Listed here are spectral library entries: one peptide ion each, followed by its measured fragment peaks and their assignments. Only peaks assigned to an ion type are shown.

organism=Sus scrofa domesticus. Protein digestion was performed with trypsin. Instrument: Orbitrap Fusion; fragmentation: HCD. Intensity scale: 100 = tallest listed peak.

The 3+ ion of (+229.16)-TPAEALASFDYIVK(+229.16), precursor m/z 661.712
120.081/29[imm. F] 136.075/25[imm. Y] 159.076/4[int. AS] 207.112/10[int. SF-CO] 230.170/26[intact tag]
235.107/6[int. SF] 251.102/6[int. DY-CO] 263.102/6[int. FD] 279.097/3[int. DY] 298.140/3[int. PAE]
303.223/3[a1] 331.217/14[b1] 350.134/13[int. SFD] 376.275/73[y1] 421.171/4[int. ASFD]
475.344/92[y2] 499.307/8[b3] 588.427/30[y3] 600.355/3[a4] 628.350/45[b4]
671.393/4[a5] 699.386/100[b5] 751.491/19[y4] 784.474/5[a6] 812.470/31[b6]
866.517/15[y5] 883.507/20[b7] 952.529/16[b8-H2O] 970.539/7[b8] 1013.584/4[y6]
1100.611/4[y7] 1232.634/11[b10]
Confidence in the match: 0.99

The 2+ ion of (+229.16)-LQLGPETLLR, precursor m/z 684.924
101.071/4[imm. Q] 102.055/4[imm. E] 158.092/8[y1-NH3] 175.119/46[y1] 230.170/100[intact tag]
271.176/9[y2-NH3] 284.123/5[int. GPE] 288.203/4[y2] 315.259/21[a1] 343.254/33[b1]
443.317/4[a2] 471.312/32[b2] 502.334/17[y4] 556.401/6[a3] 584.396/16[b3]
641.417/26[b4] 728.429/8[y6] 768.421/4[y7-NH3] 785.449/22[y7] 839.515/4[a6]
867.511/13[b6] 898.533/16[y8] 950.545/7[b7-H2O] 968.557/17[b7] 1009.566/8[y9-NH3]
1026.590/18[y9] 1081.641/9[b8]
Confidence in the match: 0.99